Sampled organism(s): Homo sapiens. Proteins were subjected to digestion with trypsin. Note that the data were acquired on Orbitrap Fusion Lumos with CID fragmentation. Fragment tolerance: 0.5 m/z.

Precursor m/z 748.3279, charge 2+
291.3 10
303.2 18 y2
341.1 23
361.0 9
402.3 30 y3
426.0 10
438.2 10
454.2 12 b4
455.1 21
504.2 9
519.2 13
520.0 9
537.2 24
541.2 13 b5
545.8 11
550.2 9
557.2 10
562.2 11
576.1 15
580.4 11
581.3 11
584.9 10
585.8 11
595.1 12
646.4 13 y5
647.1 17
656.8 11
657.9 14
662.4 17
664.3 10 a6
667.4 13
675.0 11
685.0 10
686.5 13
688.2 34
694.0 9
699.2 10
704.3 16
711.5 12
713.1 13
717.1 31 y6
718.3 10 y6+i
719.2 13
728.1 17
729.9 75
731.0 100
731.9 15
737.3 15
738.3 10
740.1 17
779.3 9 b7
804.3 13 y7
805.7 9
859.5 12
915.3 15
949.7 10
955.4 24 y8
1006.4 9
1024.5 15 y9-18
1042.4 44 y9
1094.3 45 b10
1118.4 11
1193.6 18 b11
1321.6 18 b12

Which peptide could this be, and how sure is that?
GLPWSC[Trioxidation]SADEVQR
Assignment confidence: fairly high

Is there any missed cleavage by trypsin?
No missed sites.

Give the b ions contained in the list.
b4, b5, b7, b10, b11 and b12.

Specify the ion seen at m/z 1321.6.
m/z 1321.6 = b12; the first 12 residues (GLPWSCSADEVQ), charge 1+.

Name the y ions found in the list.
y2, y3, y5, y6, y7, y8 and y9.